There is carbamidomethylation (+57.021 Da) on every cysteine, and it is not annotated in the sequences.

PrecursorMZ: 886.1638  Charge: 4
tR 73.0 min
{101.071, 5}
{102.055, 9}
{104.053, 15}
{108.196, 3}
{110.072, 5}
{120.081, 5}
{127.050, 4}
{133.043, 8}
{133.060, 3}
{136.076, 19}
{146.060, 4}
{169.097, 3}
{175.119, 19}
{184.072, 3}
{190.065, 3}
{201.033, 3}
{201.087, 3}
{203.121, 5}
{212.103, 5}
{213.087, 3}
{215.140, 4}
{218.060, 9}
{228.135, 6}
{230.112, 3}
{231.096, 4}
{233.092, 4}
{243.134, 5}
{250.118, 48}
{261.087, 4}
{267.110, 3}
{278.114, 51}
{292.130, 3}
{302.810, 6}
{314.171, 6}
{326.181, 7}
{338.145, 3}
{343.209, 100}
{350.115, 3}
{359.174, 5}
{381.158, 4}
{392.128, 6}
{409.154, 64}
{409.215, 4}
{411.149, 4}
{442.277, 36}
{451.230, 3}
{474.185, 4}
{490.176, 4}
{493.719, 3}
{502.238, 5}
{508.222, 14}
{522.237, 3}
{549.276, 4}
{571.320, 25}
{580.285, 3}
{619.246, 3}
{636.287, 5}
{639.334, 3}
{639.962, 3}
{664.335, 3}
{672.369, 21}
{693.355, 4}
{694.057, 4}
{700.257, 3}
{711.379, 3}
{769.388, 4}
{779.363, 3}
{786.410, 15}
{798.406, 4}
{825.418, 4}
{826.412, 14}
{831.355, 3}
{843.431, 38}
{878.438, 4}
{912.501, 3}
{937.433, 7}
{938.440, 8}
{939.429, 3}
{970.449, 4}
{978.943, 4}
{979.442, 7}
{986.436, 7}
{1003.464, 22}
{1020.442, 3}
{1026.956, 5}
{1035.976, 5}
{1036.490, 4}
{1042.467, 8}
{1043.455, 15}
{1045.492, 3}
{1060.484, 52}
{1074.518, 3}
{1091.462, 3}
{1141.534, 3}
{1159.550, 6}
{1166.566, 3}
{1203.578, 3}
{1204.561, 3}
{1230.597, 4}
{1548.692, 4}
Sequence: NYMVQTEDQYSFIHEALLEAVGCGNTEVPAR (0.99)
Modified residues: only the fixed ones | Matched intensity: 82% | Observed mass: 3540.626 Da
Assignments:
ion	m/z
y1	175.119
y3	343.209
y4	442.277
y5	571.320
y6	672.369
y7	786.410
y8	843.431
y9	1003.464
y9^2	502.238
y10	1060.484
y11	1159.550
y11^2	580.285
y12	1230.597
b2	278.114
b3	409.154
b4	508.222
b5	636.287
y3-NH3	326.181
y7-NH3	769.388
y8-H2O	825.418
y8-NH3	826.412
y9-NH3	986.436
y9-NH3^2	493.719
y10-H2O	1042.467
y10-NH3	1043.455
y10-NH3^2	522.237
y11-H2O	1141.534
b2-NH3	261.087
b3-NH3	392.128
b17-NH3^2	1026.956
a2	250.118
a3	381.158
int PA	169.097
int GC-CO	190.065
int EA	201.087
int QT-H2O	212.103
int TE-H2O	213.087
int LE-CO	215.140
int GC	218.060
int VQ	228.135
int QT	230.112
int TE	231.096
int LE	243.134
int HE	267.110
int QY	292.130
int EAL	314.171
int HEA	338.145
int MVQ	359.174
int IHEA	451.230
int QTED	474.185
imm(Q)	101.071
imm(E)	102.055
imm(M)	104.053
imm(H)	110.072
imm(F)	120.081
imm(C(cam))	133.043
imm(Y)	136.076

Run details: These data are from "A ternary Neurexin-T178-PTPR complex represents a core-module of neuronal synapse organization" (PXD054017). Organisms in this study: Mus musculus and Rattus norvegicus. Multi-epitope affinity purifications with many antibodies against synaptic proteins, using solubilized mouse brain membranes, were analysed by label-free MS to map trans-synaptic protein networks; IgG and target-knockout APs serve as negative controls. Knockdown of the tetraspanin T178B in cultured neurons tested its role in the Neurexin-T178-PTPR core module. Recorded for this sample: genotype: T178B knockdown (shRNA); treatment: affinity purification with anti-PTPRS; method: Q Exactive HF-X, HCD top25. The digestion used trypsin.